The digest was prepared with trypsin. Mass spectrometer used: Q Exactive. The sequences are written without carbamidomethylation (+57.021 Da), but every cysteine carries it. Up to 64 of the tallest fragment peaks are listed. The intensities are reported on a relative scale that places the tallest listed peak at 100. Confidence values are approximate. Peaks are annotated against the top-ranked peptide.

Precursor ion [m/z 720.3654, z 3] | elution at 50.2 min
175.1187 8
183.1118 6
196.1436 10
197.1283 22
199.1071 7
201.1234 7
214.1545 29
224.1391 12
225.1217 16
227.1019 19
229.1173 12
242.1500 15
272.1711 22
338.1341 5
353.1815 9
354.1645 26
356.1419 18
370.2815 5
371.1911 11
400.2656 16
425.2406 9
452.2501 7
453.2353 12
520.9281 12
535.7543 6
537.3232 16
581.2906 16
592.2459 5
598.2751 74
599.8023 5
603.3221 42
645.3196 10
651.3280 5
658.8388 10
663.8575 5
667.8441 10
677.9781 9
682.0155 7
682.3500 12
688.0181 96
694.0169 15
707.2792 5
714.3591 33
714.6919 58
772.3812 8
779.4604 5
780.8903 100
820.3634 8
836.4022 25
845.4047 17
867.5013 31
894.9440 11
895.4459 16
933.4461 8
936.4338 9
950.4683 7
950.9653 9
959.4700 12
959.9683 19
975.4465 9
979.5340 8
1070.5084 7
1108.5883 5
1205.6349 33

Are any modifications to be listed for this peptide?
Negative.

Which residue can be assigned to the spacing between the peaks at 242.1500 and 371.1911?
The observed gap, 129.0411, agrees with the residue mass of glutamate (E), 129.0426.

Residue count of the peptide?
Its length is 18 residues.

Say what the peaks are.
175.1187 is y1; 272.1711 is y2; 400.2656 is y3; 537.3232 is y4; 779.4604 is y6; 979.5340 is y8; 1108.5883 is y9; 1205.6349 is y10; 603.3221 is y10++; 667.8441 is y11++; 780.8903 is y13++; 845.4047 is y14++; 894.9440 is y15++; 959.4700 is y16++; 242.1500 is b2; 371.1911 is b3; 658.8388 is y11-H2O++; 772.3812 is y13-NH3++; 836.4022 is y14-H2O++; 950.4683 is y16-H2O++; 224.1391 is b2-H2O; 225.1217 is b2-NH3; 353.1815 is b3-H2O; 354.1645 is b3-NH3; 452.2501 is b4-H2O; 453.2353 is b4-NH3; 581.2906 is b5-H2O; 936.4338 is b8-H2O; 214.1545 is a2; 714.3591 is prec-H2O+++; 714.6919 is prec-NH3+++; 199.1071 is internal-EP-CO; 201.1234 is internal-EV-CO; 227.1019 is internal-EP; 229.1173 is internal-EV; 338.1341 is internal-EPE-H2O; 356.1419 is internal-EPE; 895.4459 is y15++ isotope; 950.9653 is y16-H2O++ isotope; 959.9683 is y16++ isotope

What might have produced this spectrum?
QLEVEPEEPEAENKHKPR, almost certain

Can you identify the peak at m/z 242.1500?
At m/z 242.1500: b2, corresponding to the first 2 residues (QL), charge 1+.

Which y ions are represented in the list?
y1, y2, y3, y4, y6, y8, y9, y10, y11, y13, y14, y15 and y16.

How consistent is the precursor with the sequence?
Referenced to the computed m/z of 720.3624, the error is +4.1 ppm.

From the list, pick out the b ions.
b2 and b3.